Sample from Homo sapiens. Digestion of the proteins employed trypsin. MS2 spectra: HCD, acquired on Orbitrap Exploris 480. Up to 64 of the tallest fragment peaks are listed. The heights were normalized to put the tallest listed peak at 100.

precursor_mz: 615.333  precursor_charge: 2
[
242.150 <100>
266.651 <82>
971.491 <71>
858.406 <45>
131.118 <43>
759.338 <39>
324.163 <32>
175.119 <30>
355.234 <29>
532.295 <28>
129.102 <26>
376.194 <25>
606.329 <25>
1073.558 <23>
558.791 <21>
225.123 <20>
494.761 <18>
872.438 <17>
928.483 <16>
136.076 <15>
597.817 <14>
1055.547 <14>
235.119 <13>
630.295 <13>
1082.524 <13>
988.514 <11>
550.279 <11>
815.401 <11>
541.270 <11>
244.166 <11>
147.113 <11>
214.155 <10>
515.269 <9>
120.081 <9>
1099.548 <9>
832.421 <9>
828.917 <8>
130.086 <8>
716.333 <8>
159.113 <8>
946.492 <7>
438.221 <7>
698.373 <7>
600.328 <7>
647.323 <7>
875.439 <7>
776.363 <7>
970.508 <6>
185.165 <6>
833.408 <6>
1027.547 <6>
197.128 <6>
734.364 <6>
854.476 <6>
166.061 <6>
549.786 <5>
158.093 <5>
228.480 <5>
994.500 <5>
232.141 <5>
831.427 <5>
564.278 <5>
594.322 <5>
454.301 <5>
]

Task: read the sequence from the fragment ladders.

Charge 2+ and m/z 615.333 put the neutral mass of the precursor at 1228.651 Da.

The y ions, taken from the C-terminus, build up from water plus a proton (19.018):
y1 175.119: +156.101 = R
y2 232.141: +57.022 = G
y4 376.194: +144.053 = a mass that would fit G + S
y5 532.295: +156.101 = R
y6 647.323: +115.028 = D
y7 776.363: +129.040 = E
y8 875.439: +99.076 = V
y9 988.514: +113.075 = L/I
The last y ion falls 241.14 short of MH+, which corresponds to a mass that would fit L/I + Q

Here is the b series, read from the N-terminus and starting from a proton (1.007):
b2 242.150: +241.143 = a mass that would fit L/I + Q
b3 355.234: +113.084 = L/I
b4 454.301: +99.067 = V
b6 698.373: +244.072 = a mass that would fit D + E, or M(+15.99) + P
b7 854.476: +156.103 = R
b 1055.547: +201.071 = a mass that would fit N + S
From the last b ion to the whole peptide (MH+ - H2O): 156.10 = R

Result: [241.143]LVEDR[144.053]GR, incomplete where a mass is shown. Read L as L or I.

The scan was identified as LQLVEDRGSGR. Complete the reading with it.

- LQ: calculated 241.143, observed 241.143
- GS: calculated 144.053, observed 144.053
The peptide's calculated mass is 1228.652 Da.

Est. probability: 99%
Assigned peaks: 158.093 = y1-17, 175.119 = y1, 214.155 = a2, 225.123 = b2-17, 232.141 = y2, 242.150 = b2, 266.651 = y5^2, 324.163 = y6^2, 355.234 = b3, 376.194 = y4, 438.221 = y8^2, 454.301 = b4, 494.761 = y9^2, 515.269 = y5-17, 532.295 = y5, 549.786 = y10-18^2, 550.279 = y10-17^2, 558.791 = y10^2, 606.329 = precursor-18^2, 630.295 = y6-17, 647.323 = y6, 698.373 = b6, 759.338 = y7-17, 776.363 = y7, 854.476 = b7, 858.406 = y8-17, 875.439 = y8, 970.508 = y9-18, 971.491 = y9-17, 988.514 = y9, 1027.547 = a10, 1055.547 = b10, 1099.548 = y10-17